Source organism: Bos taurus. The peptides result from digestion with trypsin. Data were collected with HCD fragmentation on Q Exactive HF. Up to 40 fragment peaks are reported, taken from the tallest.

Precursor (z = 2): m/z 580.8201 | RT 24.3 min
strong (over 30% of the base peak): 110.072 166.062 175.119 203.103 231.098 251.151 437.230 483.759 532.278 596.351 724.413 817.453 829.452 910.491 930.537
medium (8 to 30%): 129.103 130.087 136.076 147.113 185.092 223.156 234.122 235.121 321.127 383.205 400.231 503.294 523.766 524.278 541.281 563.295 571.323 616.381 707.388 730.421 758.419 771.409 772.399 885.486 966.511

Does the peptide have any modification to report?
Modifications to report: none.

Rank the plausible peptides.
LHWQPVPGAR
Estimated probability: 99%

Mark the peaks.
* 110.07 = immonium H
* 175.12 = y1
* 223.16 = a2
* 251.15 = b2
* 383.21 = y4-NH3
* 400.23 = y4
* 437.23 = b3
* 524.28 = y9++
* 596.35 = y6
* 707.39 = y7-NH3
* 724.41 = y7
* 910.49 = y8

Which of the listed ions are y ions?
y1, y4, y6, y7, y8 and y9.

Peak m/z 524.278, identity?
m/z 524.278 is labelled y9++, which refers to the last 9 residues (HWQPVPGAR), charge 2+.